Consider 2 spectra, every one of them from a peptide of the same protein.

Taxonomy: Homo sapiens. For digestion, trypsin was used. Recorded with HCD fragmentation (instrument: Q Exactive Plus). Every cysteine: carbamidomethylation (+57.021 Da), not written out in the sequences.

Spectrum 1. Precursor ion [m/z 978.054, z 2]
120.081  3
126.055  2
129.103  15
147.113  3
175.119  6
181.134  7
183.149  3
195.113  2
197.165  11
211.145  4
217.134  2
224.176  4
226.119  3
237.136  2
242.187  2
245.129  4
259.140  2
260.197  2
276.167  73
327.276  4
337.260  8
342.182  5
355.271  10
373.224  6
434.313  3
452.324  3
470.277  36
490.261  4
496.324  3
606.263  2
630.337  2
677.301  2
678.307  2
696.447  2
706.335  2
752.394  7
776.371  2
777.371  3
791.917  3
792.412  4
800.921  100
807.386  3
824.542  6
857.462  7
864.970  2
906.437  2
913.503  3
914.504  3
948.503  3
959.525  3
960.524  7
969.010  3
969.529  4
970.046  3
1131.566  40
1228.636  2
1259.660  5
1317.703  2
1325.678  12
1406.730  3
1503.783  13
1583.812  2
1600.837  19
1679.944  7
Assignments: 175.12 y_1 +R, 276.17 y_2 +T, 490.26 y_4 +VD, 706.34 y_6 +SE, 807.39 y_7 +T, 1131.57 y_10 +PQV, 1259.66 y_11 +K, 630.34 y_11^2, 1406.73 y_12 +F, 1503.78 y_13 +P, 752.39 y_13^2, 1600.84 y_14 +P, 800.92 y_14^2, 857.46 y_15^2 +L, 242.19 b_2 +KL, 355.27 b_3 +L, 452.32 b_4 +P, 696.45 b_6 +PF, 824.54 b_7 +K, 1679.94 b_15, 259.14 y_2-NH3, 1583.81 y_14-NH3, 791.92 y_14-H2O^2, 792.41 y_14-NH3^2, 224.18 b_2-H2O, 337.26 b_3-H2O, 434.31 b_4-H2O, 327.28 a_3, 183.15 int. LP-CO, 195.11 int. PP, 211.15 int. LP, 217.13 int. PF-CO, 226.12 int. PQ, 245.13 int. PF, 342.18 int. PPF, 373.22 int. PFK, 470.28 int. PPFK, 120.08 imm F
Sequence: KLLPPFKPQVTSEVDTR (confidence 99%)

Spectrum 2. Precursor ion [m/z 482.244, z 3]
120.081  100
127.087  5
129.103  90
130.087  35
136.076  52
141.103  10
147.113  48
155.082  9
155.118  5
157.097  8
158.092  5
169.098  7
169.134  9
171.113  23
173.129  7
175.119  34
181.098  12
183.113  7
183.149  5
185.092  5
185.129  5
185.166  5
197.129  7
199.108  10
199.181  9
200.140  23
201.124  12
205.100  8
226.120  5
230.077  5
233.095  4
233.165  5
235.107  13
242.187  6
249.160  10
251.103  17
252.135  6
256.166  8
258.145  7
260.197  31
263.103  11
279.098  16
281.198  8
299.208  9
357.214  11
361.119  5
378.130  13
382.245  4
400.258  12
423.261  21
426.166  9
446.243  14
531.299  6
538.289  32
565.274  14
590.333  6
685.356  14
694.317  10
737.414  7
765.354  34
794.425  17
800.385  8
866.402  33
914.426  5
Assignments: 147.11 y_1 +K, 260.20 y_2 +L, 423.26 y_3 +Y, 538.29 y_4 +D, 685.36 y_5 +F, 800.39 y_6 +D, 914.43 y_7 +N, 200.14 b_2 +AK, 299.21 b_3 +V, 400.26 b_4 +T, 531.30 b_5 +M, 129.10 y_1-H2O, 130.09 y_1-NH3, 242.19 y_2-H2O, 183.11 b_2-NH3, 281.20 b_3-H2O, 141.10 b_3-H2O^2, 382.25 b_4-H2O, 173.13 int. VT-CO, 201.12 int. VT, 205.10 int. TM-CO, 230.08 int. ND, 233.10 int. TM, 235.11 int. DF-CO, 251.10 int. DY-CO, 263.10 int. DF, 279.10 int. DY, 361.12 int. MND, 378.13 int. DFD, 426.17 int. FDY, 120.08 imm F, 136.08 imm Y
Sequence: AKVTMNDFDYLK (confidence 99%)

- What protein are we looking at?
  RAC-beta serine/threonine-protein kinase (AKT2, P31751).

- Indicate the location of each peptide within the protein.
  AKVTMNDFDYLK (145-156), KLLPPFKPQVTSEVDTR (421-437).

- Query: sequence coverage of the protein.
  They cover 29 of 481 residues (6%).